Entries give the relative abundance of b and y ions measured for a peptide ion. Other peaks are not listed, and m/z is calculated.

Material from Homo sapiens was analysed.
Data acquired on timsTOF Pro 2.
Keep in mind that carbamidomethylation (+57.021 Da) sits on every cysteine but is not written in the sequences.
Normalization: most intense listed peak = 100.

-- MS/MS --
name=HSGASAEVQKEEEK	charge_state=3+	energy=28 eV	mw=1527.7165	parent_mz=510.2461
mz,RelativeIntensity [%],label
225.098,60,b2
276.155,56,y2
395.701,67,y6^2
511.226,54,b6
534.241,21,y4
545.275,72,y9^2
588.791,62,y10^2
640.269,20,b7
652.820,51,y12^2
662.336,65,y5
696.336,100,y13^2
739.337,21,b8
790.394,46,y6
867.396,23,b9
1018.505,24,y8
1089.542,14,y9

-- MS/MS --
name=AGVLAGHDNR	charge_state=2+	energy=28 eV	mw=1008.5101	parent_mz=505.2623
mz,RelativeIntensity [%],label
404.189,41,y3
412.255,61,b5
469.277,14,b6
541.248,55,y4
598.269,100,y5
669.306,5,y6
782.390,50,y7
938.480,6,y9

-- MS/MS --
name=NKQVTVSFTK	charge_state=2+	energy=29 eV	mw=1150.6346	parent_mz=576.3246
mz,RelativeIntensity [%],label
371.204,41,b3
571.320,28,b5
581.329,5,y5
781.445,100,y7
909.504,10,y8
1005.536,36,b9

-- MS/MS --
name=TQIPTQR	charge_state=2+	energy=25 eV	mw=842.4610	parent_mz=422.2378
mz,RelativeIntensity [%],label
230.114,26,b2
404.225,74,y3
501.278,100,y4
614.362,54,y5
669.357,49,b6
742.421,55,y6

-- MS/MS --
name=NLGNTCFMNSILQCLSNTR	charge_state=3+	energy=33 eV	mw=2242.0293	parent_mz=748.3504
mz,RelativeIntensity [%],label
276.167,93,y2
477.242,22,y4
500.246,65,b5
590.326,65,y5
653.333,50,y11^2
750.356,100,y6
807.345,59,b7
878.415,49,y7
991.499,59,y8
1139.461,40,b10
1191.615,43,y10
1252.545,64,b11